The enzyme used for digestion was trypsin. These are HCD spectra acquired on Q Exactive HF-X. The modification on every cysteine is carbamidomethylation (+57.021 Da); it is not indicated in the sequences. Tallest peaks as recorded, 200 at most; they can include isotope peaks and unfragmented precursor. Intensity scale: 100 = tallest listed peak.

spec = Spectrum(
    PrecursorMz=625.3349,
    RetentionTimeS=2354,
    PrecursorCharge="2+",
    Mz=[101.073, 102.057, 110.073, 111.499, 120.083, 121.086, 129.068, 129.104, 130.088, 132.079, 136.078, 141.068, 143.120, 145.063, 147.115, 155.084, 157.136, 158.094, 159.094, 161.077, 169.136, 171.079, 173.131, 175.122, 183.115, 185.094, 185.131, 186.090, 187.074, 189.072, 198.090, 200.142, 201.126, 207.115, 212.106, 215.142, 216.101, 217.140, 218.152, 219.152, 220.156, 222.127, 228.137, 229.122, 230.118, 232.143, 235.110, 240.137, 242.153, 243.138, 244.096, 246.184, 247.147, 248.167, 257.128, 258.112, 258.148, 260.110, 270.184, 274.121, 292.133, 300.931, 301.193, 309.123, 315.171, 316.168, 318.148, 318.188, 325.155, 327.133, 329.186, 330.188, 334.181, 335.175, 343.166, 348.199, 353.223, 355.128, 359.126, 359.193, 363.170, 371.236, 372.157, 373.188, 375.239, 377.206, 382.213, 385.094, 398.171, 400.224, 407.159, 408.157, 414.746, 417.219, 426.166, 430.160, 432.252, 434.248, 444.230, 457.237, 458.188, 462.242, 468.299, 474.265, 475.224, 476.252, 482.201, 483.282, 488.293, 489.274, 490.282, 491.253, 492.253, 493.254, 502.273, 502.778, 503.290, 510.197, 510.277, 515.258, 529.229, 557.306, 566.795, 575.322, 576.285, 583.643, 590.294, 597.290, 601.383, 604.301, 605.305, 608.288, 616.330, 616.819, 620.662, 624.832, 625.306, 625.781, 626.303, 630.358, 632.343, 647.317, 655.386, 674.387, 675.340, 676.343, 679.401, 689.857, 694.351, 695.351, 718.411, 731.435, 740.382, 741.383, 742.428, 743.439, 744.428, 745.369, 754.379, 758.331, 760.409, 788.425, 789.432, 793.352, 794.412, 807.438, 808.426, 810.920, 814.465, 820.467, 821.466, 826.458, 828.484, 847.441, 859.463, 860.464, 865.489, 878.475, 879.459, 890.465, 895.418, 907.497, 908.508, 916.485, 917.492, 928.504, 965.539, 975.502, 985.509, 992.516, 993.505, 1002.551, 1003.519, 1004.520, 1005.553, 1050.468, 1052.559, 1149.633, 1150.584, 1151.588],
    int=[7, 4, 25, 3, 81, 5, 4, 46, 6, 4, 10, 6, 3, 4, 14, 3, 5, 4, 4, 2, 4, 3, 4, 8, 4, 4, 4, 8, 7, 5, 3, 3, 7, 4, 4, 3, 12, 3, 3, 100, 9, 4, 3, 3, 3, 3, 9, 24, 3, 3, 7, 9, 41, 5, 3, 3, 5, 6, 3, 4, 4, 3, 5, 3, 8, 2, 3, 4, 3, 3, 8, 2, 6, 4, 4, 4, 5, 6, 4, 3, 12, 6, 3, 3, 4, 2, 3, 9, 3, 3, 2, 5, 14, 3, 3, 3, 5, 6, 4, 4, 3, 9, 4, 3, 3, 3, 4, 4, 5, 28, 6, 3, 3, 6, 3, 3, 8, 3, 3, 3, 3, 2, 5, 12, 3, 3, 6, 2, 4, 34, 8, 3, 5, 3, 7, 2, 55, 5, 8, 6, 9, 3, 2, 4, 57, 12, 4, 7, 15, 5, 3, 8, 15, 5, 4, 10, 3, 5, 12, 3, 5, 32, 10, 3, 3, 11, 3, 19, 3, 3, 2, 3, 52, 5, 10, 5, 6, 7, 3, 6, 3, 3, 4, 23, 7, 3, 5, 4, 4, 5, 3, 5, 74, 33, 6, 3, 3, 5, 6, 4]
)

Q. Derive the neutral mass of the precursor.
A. 1248.655 Da, found by subtracting 1.00728 from the m/z and multiplying the difference by 2.

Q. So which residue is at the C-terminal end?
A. Lysine [K].

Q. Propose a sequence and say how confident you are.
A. VFSGAIAN(deam)GGEVK
Match probability: 99%
Not ruled out: none found

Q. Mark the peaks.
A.
- 101.073: internal GA-28
- 102.057: imm E
- 120.083: imm F
- 121.086: imm F isotope
- 129.068: internal GA
- 129.104: y1-18
- 130.088: y1-17
- 145.063: internal SG
- 147.115: y1
- 157.136: internal AI-28
- 185.131: internal AI
- 187.074: internal AN(deam)
- 198.090: internal SGA-18
- 201.126: internal EV-28
- 207.115: internal FS-28
- 216.101: internal SGA
- 219.152: a2
- 220.156: a2 isotope
- 229.122: internal EV
- 235.110: internal FS
- 242.153: internal GAI
- 244.096: internal AN(deam)G
- 246.184: y2
- 247.147: b2
- 274.121: internal FSG-18
- 292.133: internal FSG
- 316.168: b3-18
- 329.186: internal SGAI
- 330.188: internal SGAI isotope
- 334.181: b3
- 343.166: internal GGEV
- 359.126: internal N(deam)GGE
- 363.170: internal FSGA
- 373.188: b4-18
- 432.252: y4
- 434.248: a5
- 444.230: b5-18
- 462.242: b5
- 489.274: y5
- 490.282: y5 isotope
- 493.254: y11-18^2
- 566.795: y12-18^2
- 575.322: b6
- 604.301: y6
- 605.305: y6 isotope
- 616.330: p-18^2
- 616.819: p-17^2
- 675.340: y7
- 676.343: y7 isotope
- 788.425: y8
- 789.432: y8 isotope
- 859.463: y9
- 860.464: y9 isotope
- 916.485: y10
- 917.492: y10 isotope
- 985.509: y11-18
- 1003.519: y11
- 1004.520: y11 isotope
- 1150.584: y12
- 1151.588: y12 isotope

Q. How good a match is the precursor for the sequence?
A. The deviation from the calculated m/z of 625.3248 is +16.2 ppm.

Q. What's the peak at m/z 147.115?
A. m/z 147.115 = y1; the last residue (K), charge 1+.

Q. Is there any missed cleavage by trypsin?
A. There are none.

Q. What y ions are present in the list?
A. y1, y2, y4, y5, y6, y7, y8, y9, y10, y11 and y12.